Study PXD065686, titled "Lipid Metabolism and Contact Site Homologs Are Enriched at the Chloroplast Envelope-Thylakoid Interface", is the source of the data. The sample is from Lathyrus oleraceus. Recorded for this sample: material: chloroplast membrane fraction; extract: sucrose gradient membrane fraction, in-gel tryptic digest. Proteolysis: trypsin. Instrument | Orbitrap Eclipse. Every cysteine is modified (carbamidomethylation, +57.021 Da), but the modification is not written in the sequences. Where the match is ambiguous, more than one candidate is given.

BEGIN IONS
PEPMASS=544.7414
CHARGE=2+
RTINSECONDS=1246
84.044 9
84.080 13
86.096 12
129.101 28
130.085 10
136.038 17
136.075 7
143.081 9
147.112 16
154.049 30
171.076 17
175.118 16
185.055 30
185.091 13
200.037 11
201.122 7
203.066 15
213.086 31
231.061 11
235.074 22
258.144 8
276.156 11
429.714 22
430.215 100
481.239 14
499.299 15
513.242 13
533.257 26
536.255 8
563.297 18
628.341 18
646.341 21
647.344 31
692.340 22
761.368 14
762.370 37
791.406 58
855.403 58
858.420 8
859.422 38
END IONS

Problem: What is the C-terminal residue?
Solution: K, that is, lysine.

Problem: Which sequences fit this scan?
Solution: DDPDLGAEEK (confident)

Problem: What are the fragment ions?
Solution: 147.112: y1 +K; 276.156: y2 +E; 533.257: y5 +GAE; 646.341: y6 +L; 761.368: y7 +D; 858.420: y8 +P; 429.714: y8(2+); 231.061: b2 +DD; 129.101: y1-H2O; 130.085: y1-NH3; 258.144: y2-H2O; 203.066: a2; 84.044: imm E-H2O; 84.080: imm K-NH3; 86.096: imm L/I

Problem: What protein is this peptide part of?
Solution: Ascorbate transporter (KIW84_033599, A0A9D4XX09, Pisum sativum), residues 325 to 334.